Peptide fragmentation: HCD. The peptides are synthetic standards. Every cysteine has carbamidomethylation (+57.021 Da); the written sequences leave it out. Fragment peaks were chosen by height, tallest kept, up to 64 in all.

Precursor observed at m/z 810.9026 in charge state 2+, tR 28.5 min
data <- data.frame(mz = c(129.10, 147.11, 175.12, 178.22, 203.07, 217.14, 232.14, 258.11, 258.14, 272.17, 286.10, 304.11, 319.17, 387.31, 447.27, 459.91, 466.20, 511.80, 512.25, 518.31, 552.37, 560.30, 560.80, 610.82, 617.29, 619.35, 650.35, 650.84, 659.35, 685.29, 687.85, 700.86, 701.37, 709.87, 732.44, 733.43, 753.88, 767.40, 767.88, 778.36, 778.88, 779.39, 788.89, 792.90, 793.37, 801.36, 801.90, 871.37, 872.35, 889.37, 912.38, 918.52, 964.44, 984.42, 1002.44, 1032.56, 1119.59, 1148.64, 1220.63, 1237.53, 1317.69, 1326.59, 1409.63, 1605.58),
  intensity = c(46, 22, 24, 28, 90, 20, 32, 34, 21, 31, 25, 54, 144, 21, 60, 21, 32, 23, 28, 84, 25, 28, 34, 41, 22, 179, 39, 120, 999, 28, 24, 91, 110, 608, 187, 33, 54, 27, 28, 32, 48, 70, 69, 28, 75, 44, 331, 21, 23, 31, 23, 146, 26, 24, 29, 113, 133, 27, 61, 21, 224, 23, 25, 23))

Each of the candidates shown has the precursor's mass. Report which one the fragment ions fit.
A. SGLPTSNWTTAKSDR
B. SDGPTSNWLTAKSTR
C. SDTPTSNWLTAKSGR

C = SDTPTSNWLTAKSGR. Tally of matched b and y ions: 3 for A, 4 for B and 20 for C.

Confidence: 0.99
Marked peaks:
m/z 175.12: y1
m/z 203.07: b2
m/z 232.14: y2
m/z 286.10: b3-H2O
m/z 304.11: b3
m/z 319.17: y3
m/z 447.27: y4
m/z 518.31: y5
m/z 560.30: y10²⁺
m/z 560.80: y10²⁺ M+1
m/z 610.82: y11²⁺
m/z 619.35: y6
m/z 650.35: y12-H2O²⁺
m/z 650.84: y12-NH3²⁺
m/z 659.35: y12²⁺
m/z 685.29: b7-H2O
m/z 700.86: y13-H2O²⁺
m/z 701.37: y13-NH3²⁺
m/z 709.87: y13²⁺
m/z 732.44: y7
m/z 767.40: y14²⁺
m/z 801.90: precursor-H2O²⁺
m/z 871.37: b8-H2O
m/z 872.35: b8-NH3
m/z 889.37: b8
m/z 918.52: y8
m/z 1032.56: y9
m/z 1119.59: y10
m/z 1220.63: y11
m/z 1317.69: y12